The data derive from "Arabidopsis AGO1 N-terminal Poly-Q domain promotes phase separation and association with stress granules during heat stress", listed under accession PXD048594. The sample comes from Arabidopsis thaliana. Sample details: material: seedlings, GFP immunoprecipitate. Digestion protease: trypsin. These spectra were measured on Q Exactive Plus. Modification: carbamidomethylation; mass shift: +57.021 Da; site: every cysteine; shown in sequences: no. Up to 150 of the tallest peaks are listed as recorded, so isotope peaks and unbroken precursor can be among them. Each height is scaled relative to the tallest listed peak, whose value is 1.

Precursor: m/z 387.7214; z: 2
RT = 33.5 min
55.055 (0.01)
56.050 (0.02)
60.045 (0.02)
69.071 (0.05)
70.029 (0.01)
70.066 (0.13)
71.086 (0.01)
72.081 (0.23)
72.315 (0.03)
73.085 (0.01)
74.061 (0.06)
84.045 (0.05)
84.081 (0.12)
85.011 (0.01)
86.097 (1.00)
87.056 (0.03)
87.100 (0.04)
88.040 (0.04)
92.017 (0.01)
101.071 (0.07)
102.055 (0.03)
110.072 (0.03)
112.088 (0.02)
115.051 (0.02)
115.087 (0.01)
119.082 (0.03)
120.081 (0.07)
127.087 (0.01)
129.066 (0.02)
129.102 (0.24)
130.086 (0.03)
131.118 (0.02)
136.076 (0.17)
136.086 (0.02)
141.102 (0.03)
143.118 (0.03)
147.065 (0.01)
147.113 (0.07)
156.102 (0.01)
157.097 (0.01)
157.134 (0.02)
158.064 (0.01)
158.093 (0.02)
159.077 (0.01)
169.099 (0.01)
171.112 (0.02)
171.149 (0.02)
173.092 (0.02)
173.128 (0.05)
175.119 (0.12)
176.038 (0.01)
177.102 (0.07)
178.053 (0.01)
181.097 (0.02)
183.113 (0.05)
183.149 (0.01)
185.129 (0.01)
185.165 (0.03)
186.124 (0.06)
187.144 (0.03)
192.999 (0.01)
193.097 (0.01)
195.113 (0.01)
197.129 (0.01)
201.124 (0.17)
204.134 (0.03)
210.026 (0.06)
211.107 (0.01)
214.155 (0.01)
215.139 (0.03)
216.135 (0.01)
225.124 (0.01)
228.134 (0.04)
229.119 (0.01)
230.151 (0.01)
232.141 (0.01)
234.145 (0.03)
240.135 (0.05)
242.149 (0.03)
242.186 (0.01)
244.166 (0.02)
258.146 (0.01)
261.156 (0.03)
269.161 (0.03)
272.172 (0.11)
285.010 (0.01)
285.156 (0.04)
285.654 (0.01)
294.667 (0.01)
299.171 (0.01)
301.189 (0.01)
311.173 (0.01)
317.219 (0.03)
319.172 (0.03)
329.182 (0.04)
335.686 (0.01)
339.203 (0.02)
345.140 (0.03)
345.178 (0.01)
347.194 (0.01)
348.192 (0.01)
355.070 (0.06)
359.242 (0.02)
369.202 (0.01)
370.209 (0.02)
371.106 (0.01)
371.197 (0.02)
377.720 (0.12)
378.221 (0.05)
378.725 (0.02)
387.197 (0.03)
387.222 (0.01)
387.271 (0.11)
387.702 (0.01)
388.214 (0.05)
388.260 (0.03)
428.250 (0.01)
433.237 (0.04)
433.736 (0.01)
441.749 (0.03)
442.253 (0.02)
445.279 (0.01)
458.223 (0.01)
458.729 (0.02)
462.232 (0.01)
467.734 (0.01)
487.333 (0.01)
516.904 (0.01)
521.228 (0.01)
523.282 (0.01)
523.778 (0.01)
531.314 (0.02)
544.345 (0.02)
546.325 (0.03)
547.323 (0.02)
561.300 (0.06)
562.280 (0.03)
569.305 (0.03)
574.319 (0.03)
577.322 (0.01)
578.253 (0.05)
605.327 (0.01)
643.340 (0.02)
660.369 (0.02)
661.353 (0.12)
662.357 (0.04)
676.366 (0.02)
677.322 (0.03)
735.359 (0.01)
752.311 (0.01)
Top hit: ISEQLGK
P(correct): 0.95
Other possibilities: ISQLEGK (prob. 0.05)
Different peptides fit this precursor.
Matched intensity: 40% | Cleavages seen: 6 of 6 | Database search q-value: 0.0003 | Precursor neutral mass: 773.428 Da | Stretches of unproven order: none
Interpreted peaks (top candidate): [(86.097, "immonium L/I"), (129.102, "y1-H2O"), (201.124, "b2"), (84.081, "immonium K-NH3"), (661.353, "y6"), (147.113, "y1"), (101.071, "immonium Q"), (186.124, "y2-H2O"), (84.045, "immonium E-H2O"), (183.113, "b2-H2O"), (173.128, "a2"), (87.100, "immonium L/I 13C"), (662.357, "y6 13C"), (345.140, "int SEQ"), (317.219, "y3"), (130.086, "y1-NH3"), (204.134, "y2"), (574.319, "y5"), (102.055, "immonium E"), (60.045, "immonium S"), (643.340, "y6-H2O"), (445.279, "y4"), (299.171, "int QLG"), (428.250, "y4-NH3"), (458.223, "b4")]